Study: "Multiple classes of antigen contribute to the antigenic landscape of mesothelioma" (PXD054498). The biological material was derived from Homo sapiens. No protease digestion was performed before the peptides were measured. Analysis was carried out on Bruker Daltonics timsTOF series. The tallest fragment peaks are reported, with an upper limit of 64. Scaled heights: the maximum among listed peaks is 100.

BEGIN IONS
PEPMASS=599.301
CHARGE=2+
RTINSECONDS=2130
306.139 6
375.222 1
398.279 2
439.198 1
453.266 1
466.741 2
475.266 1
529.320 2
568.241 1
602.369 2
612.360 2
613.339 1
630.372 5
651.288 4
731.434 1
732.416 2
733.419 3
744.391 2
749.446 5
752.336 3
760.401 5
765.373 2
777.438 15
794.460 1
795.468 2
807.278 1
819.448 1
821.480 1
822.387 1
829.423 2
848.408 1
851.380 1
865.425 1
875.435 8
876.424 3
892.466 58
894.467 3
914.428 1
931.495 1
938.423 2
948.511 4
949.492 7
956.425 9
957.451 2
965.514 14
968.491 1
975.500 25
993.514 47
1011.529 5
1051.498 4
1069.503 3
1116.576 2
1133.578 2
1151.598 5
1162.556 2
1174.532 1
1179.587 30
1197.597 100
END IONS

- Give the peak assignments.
  1197.597: precursor, 892.466: b7, 993.514: b8, 975.500: b8-H2O, 777.438: b6, 965.514: a8, 956.425: y7, 875.435: b7-NH3, 306.139: y2, 760.401: b6-NH3, 749.446: a6, 630.372: b5, 1051.498: y8-H2O, 876.424: b7-NH3 isotope, 1069.503: y8, 612.360: b5-H2O, 529.320: b4, 398.279: b3, 602.369: a5, 938.423: y7-H2O, 613.339: b5-NH3, 568.241: y4

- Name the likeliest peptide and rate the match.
  KIRMTFDTW
Conf.: confident

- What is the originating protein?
  Protein phosphatase 1 regulatory subunit 3B (PPP1R3B, Q86XI6), residues 161 to 169.

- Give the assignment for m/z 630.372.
  mz=630.372; ion=b5; description=the first 5 residues (KIRMT), charge 1+